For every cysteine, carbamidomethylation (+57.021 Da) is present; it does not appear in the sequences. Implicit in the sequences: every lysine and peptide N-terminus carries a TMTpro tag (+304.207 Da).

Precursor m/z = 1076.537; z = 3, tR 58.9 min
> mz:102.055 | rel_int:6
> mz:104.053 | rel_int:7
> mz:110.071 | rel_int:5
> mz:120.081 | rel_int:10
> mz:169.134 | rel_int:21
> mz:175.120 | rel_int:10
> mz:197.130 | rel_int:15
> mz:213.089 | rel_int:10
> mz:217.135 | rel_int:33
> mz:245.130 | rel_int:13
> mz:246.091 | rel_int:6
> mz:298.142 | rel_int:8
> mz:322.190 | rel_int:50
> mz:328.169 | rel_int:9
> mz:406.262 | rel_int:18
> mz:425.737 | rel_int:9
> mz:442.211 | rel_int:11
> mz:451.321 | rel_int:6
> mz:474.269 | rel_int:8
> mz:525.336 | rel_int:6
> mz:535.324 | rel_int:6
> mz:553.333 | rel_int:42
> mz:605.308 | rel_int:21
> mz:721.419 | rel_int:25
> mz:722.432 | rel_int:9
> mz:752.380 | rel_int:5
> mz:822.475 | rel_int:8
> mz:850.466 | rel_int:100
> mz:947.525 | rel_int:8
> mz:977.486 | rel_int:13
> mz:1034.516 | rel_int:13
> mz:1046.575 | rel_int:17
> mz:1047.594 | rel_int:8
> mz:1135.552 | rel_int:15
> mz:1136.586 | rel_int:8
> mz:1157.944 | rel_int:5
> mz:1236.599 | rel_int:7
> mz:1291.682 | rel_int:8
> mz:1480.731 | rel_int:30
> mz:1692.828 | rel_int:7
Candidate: TFPAEPVMNPFPDPFTTGPQFPADFR
How sure: 0.99
Chemical formula: C146[13C]7H216N32[15N]2O41S; Intensity explained: 91%; Backbone bonds with an ion: 17 of 25; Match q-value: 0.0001; Source protein: Erythrocyte membrane protein band 4.1 like 4b (Epb41l4b, A2ALK6); Precursor neutral mass: 3226.589 Da; Residues whose order the peaks leave open: P3-A4, M8-N9, P10-F11, P12-D13, P14-F15, P19-Q20, P22-D24
Peak identities: 102.06 [E immonium], 104.05 [M immonium], 120.08 [F immonium], 169.13 [internal-PV-CO], 175.12 [y1], 197.13 [internal-PV], 213.09 [internal-PD], 217.14 [internal-FP-CO], 245.13 [internal-FP], 246.09 [internal-MN], 298.14 [internal-PAE], 322.19 [y2], 328.17 [internal-PVM], 406.26 [b1], 442.21 [internal-PVMN], 525.34 [a2], 535.32 [b2-H2O], 553.33 [b2], 605.31 [y5], 721.42 [b4], 752.38 [y6], 822.48 [a5], 850.47 [b5], 947.53 [b6], 977.49 [y8], 1034.52 [y9], 1046.58 [b7], 1135.55 [y10], 1236.60 [y11], 1291.68 [b9], 1480.73 [y13], 1692.83 [y15]

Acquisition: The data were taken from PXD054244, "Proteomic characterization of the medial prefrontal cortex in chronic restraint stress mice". The sample under study is from Mus musculus. Recorded for this sample: material: medial prefrontal cortex. The proteins underwent trypsin digestion. The peptides were measured on Orbitrap Fusion Lumos.